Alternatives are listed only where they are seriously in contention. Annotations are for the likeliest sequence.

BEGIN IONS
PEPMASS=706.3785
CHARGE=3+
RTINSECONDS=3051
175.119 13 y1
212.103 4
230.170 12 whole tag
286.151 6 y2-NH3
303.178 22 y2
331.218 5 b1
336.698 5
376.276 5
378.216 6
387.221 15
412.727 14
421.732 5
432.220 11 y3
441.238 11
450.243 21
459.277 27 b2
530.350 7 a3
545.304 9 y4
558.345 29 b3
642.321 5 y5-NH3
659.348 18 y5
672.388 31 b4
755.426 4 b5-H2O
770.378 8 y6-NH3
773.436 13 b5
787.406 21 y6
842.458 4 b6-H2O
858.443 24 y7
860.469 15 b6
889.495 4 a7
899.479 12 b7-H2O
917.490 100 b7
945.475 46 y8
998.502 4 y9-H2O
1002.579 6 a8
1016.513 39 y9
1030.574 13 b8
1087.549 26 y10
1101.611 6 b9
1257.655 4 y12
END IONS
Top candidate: [TMT6plex]-TQVNTSGLAASAQNLEQR - confident, 99%
Calculated mass: 2116.1075 Da
Intensity explained: 86%
Cleavages seen: 17 of 17
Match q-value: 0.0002
Order not shown by the fragments: none

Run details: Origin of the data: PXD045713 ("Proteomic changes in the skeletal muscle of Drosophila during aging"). The biological material was derived from Drosophila melanogaster. Sample conditions: run type: fraction series; strain: w1118; material: thorax (skeletal muscle), male; mixed conditions: age 1 week and 8 weeks; fraction: 13. The proteins were cleaved with trypsin. MS instrument: Orbitrap Fusion | fragmentation: HCD.